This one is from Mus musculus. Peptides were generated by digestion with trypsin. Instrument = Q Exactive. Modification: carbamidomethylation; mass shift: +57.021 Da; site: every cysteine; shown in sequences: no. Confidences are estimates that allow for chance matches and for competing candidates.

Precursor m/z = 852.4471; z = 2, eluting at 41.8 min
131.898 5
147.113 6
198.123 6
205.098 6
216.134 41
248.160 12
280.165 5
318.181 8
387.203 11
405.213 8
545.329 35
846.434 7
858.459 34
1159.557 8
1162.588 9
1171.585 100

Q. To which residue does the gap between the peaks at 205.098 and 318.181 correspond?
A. Spacing 113.083 -> leucine or isoleucine (L/I), residue mass 113.084.

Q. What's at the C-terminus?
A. Residue: lysine (K).

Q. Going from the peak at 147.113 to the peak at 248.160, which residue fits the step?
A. Peak-to-peak difference 101.047; matches threonine (T), residue mass 101.048.

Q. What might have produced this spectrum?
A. FGLSKPSEPSEPTVTK - 99%

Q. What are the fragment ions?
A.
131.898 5 ?
147.113 6 y1
198.123 6 int. SK-H2O
205.098 6 b2
216.134 41 int. SK
248.160 12 y2
280.165 5 ?
318.181 8 b3
387.203 11 b4-H2O
405.213 8 b4
545.329 35 y5
846.434 7 b8
858.459 34 y8
1159.557 8 b11
1162.588 9 ?
1171.585 100 y11

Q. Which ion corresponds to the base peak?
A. Assignment for m/z 1171.585: y11, i.e. the last 11 residues (PSEPSEPTVTK), charge 1+.